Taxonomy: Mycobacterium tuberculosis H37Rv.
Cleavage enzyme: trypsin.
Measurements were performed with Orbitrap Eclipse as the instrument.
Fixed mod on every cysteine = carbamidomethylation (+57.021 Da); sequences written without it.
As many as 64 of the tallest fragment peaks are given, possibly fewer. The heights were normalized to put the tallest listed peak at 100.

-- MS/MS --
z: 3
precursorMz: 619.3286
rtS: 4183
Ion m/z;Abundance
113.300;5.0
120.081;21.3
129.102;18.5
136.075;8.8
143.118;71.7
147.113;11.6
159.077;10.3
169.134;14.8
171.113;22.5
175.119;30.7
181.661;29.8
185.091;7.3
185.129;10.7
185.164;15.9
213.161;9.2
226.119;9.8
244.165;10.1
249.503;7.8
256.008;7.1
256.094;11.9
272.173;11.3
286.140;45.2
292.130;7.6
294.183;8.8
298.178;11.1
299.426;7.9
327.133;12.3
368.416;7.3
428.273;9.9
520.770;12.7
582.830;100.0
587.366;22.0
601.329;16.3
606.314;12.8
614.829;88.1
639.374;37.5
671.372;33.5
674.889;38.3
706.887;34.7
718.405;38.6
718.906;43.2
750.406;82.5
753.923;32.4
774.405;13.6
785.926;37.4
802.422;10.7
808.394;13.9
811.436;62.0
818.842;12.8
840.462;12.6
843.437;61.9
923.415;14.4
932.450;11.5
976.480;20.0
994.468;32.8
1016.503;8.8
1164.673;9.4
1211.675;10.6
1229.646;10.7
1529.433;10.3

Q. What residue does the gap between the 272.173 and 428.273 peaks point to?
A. The interval measures 156.100 and matches arginine (R), residue mass 156.101.

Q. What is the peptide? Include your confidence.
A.
1) GLDASALPQM[Oxidation]VTVERPR [99%]

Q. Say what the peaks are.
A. 143.12 = a2, 171.11 = b2, 175.12 = y1, 272.17 = y2, 286.14 = b3, 428.27 = y3, 582.83 = y10-CH4SO++, 606.31 = y10-NH3++, 614.83 = y10++, 639.37 = y11-CH4SO++, 671.37 = y11++, 674.89 = y12-CH4SO++, 706.89 = y12++, 718.41 = y13-CH4SO++, 718.91 = y13-CH4SO++ M+1, 750.41 = y13++, 753.92 = y14-CH4SO++, 785.93 = y14++, 811.44 = y15-CH4SO++, 843.44 = y15++

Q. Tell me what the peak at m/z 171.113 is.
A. At m/z 171.113: b2, corresponding to the first 2 residues (GL), charge 1+.

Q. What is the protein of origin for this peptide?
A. Arginine--tRNA ligase (argS, P9WFW5), residues 22 to 38.